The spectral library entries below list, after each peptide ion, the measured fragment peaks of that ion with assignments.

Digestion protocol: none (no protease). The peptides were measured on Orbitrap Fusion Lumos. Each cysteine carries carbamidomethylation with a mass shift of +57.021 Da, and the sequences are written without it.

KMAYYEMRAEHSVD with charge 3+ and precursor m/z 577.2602
110.071 | 26.6 Imm-H
122.080 | 8.3
129.102 | 64.5
136.075 | 18.0 Imm-Y
159.112 | 17.0 int(SV-CO)
167.117 | 9.1
187.107 | 11.2 int(SV)
215.120 | 9.0
233.112 | 10.6 y2
523.581 | 10.6
545.300 | 11.0
734.824 | 8.8
818.396 | 9.1
944.418 | 9.0 y8
1014.431 | 16.3
1073.459 | 8.7 y9
1145.472 | 23.7
1153.603 | 31.4
1220.516 | 30.7
1236.525 | 23.0 y10
1238.526 | 42.9
1273.564 | 62.3 b10
1282.533 | 26.1
1351.552 | 17.9
1365.608 | 14.7
1369.559 | 30.7
1382.627 | 35.8 a11
1393.609 | 36.2
1399.594 | 18.9 y11
1410.628 | 86.2 b11
1452.623 | 20.2 y12-H2O
1462.618 | 21.0
1469.657 | 13.4 a12
1470.627 | 92.5 y12
1479.641 | 100.0 b12-H2O
1497.653 | 88.2 b12
1584.660 | 20.3
1601.664 | 74.5 y13
1712.742 | 35.3
1729.759 | 46.5 precursor
Assignment confidence: very strong, 99%

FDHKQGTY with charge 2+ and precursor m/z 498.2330
110.071 | 10.7 Imm-H
120.081 | 35.7 Imm-F
129.102 | 16.5
136.075 | 18.3 Imm-Y
165.054 | 7.7
182.081 | 26.7 y1
217.096 | 5.2
235.107 | 10.2 a2
253.092 | 4.9 int(DH)
263.102 | 7.0 b2
266.160 | 7.2 int(HK)
283.128 | 8.8 y2
400.160 | 10.6 b3
468.207 | 3.8 y4
528.255 | 7.1 b4
534.277 | 4.5
552.287 | 5.3
570.298 | 7.0
596.302 | 25.6 y5
638.305 | 4.7 b5-H2O
649.302 | 5.1
656.313 | 9.6 b5
667.312 | 5.1
713.335 | 8.2 b6
715.351 | 17.7 y6-H2O
733.360 | 100.0 y6
751.349 | 4.0
779.351 | 11.3
786.386 | 9.5 a7
796.371 | 28.7 b7-H2O
814.383 | 30.3 b7
830.372 | 18.4 y7-H2O
832.394 | 18.3
848.387 | 59.6 y7
916.428 | 7.7
942.406 | 3.7
949.449 | 6.7
959.421 | 8.5
977.443 | 44.8
995.454 | 94.0 precursor
Assignment confidence: very strong, 99%